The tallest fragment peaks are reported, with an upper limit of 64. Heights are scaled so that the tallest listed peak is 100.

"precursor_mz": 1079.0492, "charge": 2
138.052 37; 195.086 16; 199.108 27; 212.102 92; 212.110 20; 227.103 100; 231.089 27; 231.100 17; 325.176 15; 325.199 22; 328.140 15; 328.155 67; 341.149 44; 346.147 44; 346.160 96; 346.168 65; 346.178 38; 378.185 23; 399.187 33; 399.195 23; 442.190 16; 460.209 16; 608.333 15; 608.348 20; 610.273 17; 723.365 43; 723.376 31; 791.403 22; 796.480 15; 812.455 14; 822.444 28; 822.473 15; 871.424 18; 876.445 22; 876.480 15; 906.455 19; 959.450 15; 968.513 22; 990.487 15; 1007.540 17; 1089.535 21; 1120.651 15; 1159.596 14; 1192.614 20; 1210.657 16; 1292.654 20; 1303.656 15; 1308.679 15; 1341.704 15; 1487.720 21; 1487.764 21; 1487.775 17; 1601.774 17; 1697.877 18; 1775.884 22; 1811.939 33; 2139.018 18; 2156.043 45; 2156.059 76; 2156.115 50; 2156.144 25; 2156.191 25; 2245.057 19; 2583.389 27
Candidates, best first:
  LPNPSVDVKGIGDELYNPET: 90%
Modifications: none
Monoisotopic mass: 2156.0637 Da
Precursor mass error: +9.3 ppm
Share of listed intensity explained: 30%
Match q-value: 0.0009
Protein match: Polyamine-transporting ATPase 13A3 (ATP13A3, Q9H7F0)
Protein positions: 334-353
Taxon: Homo sapiens
Interpreted peaks: {"346.160": "y3+", "460.209": "y4+", "325.176": "b3+", "608.333": "b6+", "723.365": "b7+", "822.444": "b8+", "1007.540": "b10+", "1120.651": "b11+", "1292.654": "b13+", "1697.877": "b16+", "1811.939": "b17+", "906.455": "b17++", "231.100": "y2-H2O+", "328.155": "y3-H2O+", "442.190": "y4-H2O+", "990.487": "b10-NH3+", "341.149": "internal NPE", "399.187": "internal PSVD", "610.273": "internal PNPSVD"}

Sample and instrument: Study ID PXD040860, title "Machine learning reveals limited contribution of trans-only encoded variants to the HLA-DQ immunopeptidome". The analysed material came from Homo sapiens. Experimental condition: run type: fraction series; strain: IHW09063; material: HLA-homozygous B lymphoblastoid cells; medium: RPMI with 15% fetal bovine serum and sodium pyruvate; extract: HLA-DQ-bound peptides (SPVL3 antibody affinity eluate); fraction: RP-HPLC fraction 23. The peptides were not produced by a protease digestion step. The data come from TripleTOF 5600.